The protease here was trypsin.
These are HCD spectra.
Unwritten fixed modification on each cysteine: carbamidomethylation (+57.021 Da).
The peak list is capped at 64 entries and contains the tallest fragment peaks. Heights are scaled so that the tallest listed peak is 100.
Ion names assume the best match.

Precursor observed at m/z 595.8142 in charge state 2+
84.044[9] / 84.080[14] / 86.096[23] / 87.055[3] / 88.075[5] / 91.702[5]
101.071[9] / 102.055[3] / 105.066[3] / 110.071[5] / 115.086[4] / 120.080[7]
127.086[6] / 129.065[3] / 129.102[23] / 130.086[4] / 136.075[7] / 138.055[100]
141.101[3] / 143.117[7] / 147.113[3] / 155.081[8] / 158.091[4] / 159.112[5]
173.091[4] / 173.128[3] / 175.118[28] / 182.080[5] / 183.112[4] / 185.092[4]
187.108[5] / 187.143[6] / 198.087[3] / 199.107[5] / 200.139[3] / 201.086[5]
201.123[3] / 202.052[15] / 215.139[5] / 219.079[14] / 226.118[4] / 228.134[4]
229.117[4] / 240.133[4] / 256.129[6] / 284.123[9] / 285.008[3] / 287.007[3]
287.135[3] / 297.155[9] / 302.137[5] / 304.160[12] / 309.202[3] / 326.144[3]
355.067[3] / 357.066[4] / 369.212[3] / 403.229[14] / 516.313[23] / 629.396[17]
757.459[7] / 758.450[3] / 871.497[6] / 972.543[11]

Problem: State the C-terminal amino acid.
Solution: Arginine, R.

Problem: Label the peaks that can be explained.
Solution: 175.118 -> y1, 304.160 -> y2, 403.229 -> y3, 516.313 -> y4, 629.396 -> y5, 757.459 -> y6, 871.497 -> y7, 972.543 -> y8, 219.079 -> b2, 158.091 -> y1-17, 287.135 -> y2-17, 155.081 -> b2-64, 256.129 -> b3-64, 84.044 -> imm(E-18), 86.096 -> imm(L/I), 87.055 -> imm(N), 101.071 -> imm(Q), 102.055 -> imm(E)

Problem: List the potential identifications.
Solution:
1) AM(+15.99)TNQILVER | high

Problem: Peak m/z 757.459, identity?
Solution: The identity of the m/z 757.459 peak is y6: the last 6 residues (QILVER), charge 1+.

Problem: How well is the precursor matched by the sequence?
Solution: m/z calculated: 595.8135. Resulting error: +1.1 ppm.